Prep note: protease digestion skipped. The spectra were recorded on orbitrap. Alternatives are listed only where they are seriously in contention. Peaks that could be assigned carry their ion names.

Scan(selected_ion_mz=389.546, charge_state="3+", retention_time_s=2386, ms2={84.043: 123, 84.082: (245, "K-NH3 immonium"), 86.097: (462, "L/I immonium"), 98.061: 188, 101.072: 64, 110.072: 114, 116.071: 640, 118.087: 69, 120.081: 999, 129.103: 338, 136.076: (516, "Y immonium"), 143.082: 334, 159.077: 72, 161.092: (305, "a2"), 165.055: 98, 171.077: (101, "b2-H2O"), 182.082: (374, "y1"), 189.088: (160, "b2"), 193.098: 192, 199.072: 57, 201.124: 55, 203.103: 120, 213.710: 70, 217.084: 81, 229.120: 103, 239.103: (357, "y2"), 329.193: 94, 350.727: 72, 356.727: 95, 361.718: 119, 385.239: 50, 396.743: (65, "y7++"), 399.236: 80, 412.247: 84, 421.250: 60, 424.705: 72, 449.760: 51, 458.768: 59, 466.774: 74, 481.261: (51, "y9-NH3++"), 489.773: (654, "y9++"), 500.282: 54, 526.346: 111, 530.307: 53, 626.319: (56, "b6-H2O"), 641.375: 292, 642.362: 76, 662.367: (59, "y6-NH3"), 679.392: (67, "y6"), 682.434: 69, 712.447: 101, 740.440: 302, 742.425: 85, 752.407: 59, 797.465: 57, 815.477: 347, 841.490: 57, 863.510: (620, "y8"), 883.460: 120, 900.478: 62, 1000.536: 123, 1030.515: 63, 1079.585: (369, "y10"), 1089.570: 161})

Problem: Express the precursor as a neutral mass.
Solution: It comes to 1165.616 Da, via (m/z − 1.00728) × 3.

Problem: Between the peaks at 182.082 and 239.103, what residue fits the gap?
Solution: For a gap of 57.021, the match is glycine (G), with residue mass 57.021.

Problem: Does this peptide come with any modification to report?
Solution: Modifications to report: none.

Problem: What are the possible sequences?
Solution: {"STDAIRGKVGY": "confident"}

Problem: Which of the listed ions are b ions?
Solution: b2.

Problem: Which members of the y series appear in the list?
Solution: y1, y2, y6, y7, y8, y9 and y10.

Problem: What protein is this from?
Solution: SPRY domain-containing SOCS box protein 1 (SPSB1, Q96BD6), residues 83 to 93.